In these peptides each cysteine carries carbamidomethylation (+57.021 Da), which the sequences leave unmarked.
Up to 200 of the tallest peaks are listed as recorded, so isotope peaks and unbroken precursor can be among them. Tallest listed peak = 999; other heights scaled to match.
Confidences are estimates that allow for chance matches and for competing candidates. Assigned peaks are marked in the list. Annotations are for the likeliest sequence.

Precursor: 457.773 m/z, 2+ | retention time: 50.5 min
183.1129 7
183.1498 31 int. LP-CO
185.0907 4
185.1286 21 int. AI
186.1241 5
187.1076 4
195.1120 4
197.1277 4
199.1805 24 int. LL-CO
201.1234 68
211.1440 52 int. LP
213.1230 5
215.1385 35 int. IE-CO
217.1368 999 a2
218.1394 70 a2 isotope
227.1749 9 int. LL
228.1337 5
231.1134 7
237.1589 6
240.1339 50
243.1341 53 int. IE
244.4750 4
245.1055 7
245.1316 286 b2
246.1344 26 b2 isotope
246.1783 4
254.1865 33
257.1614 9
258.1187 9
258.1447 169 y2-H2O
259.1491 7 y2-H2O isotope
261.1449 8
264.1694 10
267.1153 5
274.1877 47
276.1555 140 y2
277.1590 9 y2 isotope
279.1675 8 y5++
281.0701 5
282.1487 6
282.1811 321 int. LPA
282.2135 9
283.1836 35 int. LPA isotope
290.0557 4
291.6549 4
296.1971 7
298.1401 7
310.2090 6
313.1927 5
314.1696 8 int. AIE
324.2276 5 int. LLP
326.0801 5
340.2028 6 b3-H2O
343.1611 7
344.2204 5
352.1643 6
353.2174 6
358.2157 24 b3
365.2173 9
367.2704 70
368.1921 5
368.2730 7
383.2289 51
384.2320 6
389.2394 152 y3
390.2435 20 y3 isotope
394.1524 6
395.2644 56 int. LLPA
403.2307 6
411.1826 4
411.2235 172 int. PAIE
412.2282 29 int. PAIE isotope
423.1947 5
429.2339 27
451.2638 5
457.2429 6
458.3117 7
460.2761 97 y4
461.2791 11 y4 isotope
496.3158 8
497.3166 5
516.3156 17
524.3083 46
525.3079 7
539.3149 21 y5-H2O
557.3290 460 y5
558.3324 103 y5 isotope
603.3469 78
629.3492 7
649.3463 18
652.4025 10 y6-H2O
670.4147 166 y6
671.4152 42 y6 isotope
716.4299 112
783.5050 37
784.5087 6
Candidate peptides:
* MLLPAIEK | 99%
PTMs: none
Molecular formula: C42H75N9O11S
Cleavages seen: 5 of 7
Species: Leishmania mexicana
Measured neutral mass: 913.531 Da
Residues the ladder does not order: M1-L2, E7-K8

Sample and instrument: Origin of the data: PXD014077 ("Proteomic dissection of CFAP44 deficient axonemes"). The biological material was derived from Leishmania mexicana MHOM/GT/2001/U1103. Conditions of this sample: strain: MHOM/GT/2001/U1103 Cas9 T7; material: flagellar skeletons (axonemes) of promastigotes; genotype: parental (Cas9 T7); extract: detergent- and salt-insoluble flagellar skeleton fraction. Cleaved with trypsin. Fragmentation was carried out by HCD, with Q Exactive as the instrument.